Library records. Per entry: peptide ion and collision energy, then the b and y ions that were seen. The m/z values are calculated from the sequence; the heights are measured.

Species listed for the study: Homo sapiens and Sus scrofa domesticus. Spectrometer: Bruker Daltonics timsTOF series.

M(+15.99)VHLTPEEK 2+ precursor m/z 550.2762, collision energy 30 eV
384.170 100 b3
502.251 79 y4
598.302 23 b5
603.298 75 y5
716.383 71 y6
853.441 78 y7

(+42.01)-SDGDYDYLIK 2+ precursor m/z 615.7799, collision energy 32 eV
302.098 55 b3
373.281 36 y3
417.125 69 b4
536.344 40 y4
580.189 47 b5
651.371 100 y5
814.435 64 y6
929.461 37 y7
986.483 79 y8
1101.510 46 y9

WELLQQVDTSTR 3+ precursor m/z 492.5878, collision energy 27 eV
316.129 56 b2
363.199 39 y3
429.213 60 b3
464.246 40 y4
467.733 61 y8++
542.297 16 b4
579.273 100 y5
670.356 53 b5
678.342 54 y6
806.400 36 y7

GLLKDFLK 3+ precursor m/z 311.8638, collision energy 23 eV
260.197 63 y2
325.697 77 y5++
407.265 70 y3
522.292 93 y4
650.387 100 y5

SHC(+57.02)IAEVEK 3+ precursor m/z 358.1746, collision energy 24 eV
225.098 32 b2
276.155 35 y2
375.224 24 y3
385.129 100 b3
493.242 2 y8++
498.213 27 b4
504.266 30 y4
569.250 14 b5
575.304 12 y5
688.388 3 y6
698.293 8 b6

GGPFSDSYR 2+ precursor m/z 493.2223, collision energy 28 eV
338.182 22 y2
359.171 21 b4
425.214 29 y3
446.203 30 b5
540.241 49 y4
627.273 100 y5
774.342 81 y6
871.394 15 y7